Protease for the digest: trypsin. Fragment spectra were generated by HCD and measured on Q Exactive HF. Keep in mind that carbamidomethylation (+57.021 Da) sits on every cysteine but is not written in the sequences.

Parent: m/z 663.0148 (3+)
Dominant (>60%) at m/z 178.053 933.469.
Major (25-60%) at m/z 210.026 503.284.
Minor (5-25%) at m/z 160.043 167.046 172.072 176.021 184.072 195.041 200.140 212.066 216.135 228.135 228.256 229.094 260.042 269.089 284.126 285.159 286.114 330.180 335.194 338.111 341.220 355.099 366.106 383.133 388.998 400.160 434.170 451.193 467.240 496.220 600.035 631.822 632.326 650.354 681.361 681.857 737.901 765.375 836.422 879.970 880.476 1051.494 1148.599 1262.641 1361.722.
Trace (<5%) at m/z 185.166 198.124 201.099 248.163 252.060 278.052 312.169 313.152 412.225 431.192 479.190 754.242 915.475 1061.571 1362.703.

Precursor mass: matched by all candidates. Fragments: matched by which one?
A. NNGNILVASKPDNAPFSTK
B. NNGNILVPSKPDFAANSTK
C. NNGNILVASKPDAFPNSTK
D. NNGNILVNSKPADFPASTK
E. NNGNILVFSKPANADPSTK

The answer is D, NNGNILVNSKPADFPASTK.

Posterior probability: 0.99
Fragment annotation: 172.072 (NG internal), 198.124 (SK-H2O internal), 200.140 (NI-CO internal), 201.099 (a2+), 212.066 (b2-NH3+), 216.135 (SK internal), 228.135 (NI internal), 229.094 (b2+), 248.163 (y2+), 269.089 (b3-NH3+), 284.126 (PAD internal), 285.159 (GNI internal), 286.114 (b3+), 312.169 (NSK-H2O internal), 330.180 (NSK internal), 335.194 (y3+), 341.220 (NIL internal), 383.133 (b4-NH3+), 400.160 (b4+), 431.192 (PADF internal), 467.240 (y9++), 496.220 (b5-NH3+), 503.284 (y5+), 631.822 (y12++), 632.326 (y12++ iso1), 650.354 (y6+), 681.361 (y13++), 681.857 (y13++ iso1), 737.901 (y14++), 765.375 (y7+), 836.422 (y8+), 879.970 (y17++), 880.476 (y17++ iso1), 933.469 (y9+), 1061.571 (y10+), 1148.599 (y11+), 1262.641 (y12+), 1361.722 (y13+)